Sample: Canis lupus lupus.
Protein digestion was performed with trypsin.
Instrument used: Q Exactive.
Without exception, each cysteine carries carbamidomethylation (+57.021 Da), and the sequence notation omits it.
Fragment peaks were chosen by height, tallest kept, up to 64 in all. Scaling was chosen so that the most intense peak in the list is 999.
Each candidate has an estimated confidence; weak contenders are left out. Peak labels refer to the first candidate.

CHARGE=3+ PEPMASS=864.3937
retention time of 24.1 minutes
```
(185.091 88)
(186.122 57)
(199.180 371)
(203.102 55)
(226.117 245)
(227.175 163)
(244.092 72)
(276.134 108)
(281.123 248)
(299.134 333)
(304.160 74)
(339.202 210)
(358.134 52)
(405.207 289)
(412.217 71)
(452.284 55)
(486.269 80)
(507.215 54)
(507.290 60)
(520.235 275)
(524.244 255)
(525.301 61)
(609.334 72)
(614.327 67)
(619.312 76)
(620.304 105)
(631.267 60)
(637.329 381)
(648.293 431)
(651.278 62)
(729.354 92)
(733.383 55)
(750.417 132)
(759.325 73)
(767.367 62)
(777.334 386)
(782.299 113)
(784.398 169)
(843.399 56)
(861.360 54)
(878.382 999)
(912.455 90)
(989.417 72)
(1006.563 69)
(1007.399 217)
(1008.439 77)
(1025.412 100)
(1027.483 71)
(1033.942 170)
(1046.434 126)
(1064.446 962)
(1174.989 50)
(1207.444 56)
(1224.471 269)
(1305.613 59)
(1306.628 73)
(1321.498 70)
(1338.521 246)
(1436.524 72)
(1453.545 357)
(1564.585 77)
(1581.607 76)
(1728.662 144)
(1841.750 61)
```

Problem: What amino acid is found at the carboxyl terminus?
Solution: Arginine [R].

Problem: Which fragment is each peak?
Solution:
304.160 y2 +ER
405.207 y3 +T
520.235 y4 +D
648.293 y5 +Q
777.334 y6 +E
878.382 y7 +T
1064.446 y9 +GE
1224.471 y10 +C
1338.521 y11 +N
1453.545 y12 +D
1581.607 y13 +Q
1728.662 y14 +F
1841.750 y15 +L
1033.942 y17(2+) +PQ
227.175 b2 +LL
525.301 b5 +PSN
750.417 b7 +PQ
631.267 y5-17
759.325 y6-18
861.360 y7-17
989.417 y8-18
1046.434 y9-18
1207.444 y10-17
1321.498 y11-17
1436.524 y12-17
1564.585 y13-17
782.299 y13-18(2+)
1025.412 y17-17(2+)
507.290 b5-18
733.383 b7-17
199.180 a2
185.091 int. PS
226.117 int. PQ
244.092 int. QD
276.134 int. FQ
281.123 int. PSN-18
299.134 int. PSN
339.202 int. PQL
358.134 int. QDN
412.217 int. LPSN
486.269 int. PQLF
524.244 int. PSNPQ
614.327 int. PQLFQ
637.329 int. PSNPQL
729.354 int. PQLFQD

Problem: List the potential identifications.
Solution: LLPSNPQLFQDNCGETEQDTER [99%]

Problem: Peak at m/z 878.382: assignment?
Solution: Ion: y7. m/z: 878.382. Corresponds to the last 7 residues (TEQDTER), charge 1+.

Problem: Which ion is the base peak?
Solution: m/z 878.382 is due to y7, that is, the last 7 residues (TEQDTER), charge 1+.